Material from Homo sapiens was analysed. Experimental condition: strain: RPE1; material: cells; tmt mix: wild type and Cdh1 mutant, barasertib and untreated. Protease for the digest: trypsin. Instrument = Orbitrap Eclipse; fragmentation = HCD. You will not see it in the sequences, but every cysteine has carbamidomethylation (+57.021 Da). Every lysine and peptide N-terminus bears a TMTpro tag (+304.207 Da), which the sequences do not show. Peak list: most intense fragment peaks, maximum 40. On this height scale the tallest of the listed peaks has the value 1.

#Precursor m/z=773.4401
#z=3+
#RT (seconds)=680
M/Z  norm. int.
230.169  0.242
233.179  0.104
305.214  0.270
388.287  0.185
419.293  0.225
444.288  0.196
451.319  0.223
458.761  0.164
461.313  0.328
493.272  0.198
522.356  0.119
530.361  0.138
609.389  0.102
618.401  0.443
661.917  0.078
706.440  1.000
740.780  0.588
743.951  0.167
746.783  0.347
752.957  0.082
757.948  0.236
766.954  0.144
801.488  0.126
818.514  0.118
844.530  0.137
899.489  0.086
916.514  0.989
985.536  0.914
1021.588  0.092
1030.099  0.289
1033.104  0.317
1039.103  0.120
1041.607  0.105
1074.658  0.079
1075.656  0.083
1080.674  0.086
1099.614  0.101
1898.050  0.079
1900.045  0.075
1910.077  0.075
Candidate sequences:
#1 RPATADS[Phospho]PKPSAK (confidence 99%)
Modifications: phosphorylation on S7 | Elemental formula: C80[13C]21H172N21[15N]6O31P | Monoisotopic mass: 2317.2977 Da | Mass error: +0.3 ppm | Intensity explained: 63% | Backbone bonds with an ion: 8 of 12 | Protein: Protein ENL (MLLT1, Q03111) | Position in protein: 286-298
Matched peaks:
305.214: tag ion
451.319: y_1
458.761: b_6²⁺
461.313: b_1
493.272: b_7-H3PO4²⁺
522.356: y_2
530.361: int PK
609.389: y_3
618.401: y_6²⁺
706.440: y_4
740.780: precursor-H3PO4³⁺
757.948: b_9-H3PO4²⁺
801.488: b_5
899.489: b_6-NH3
916.514: b_6
985.536: b_7-H3PO4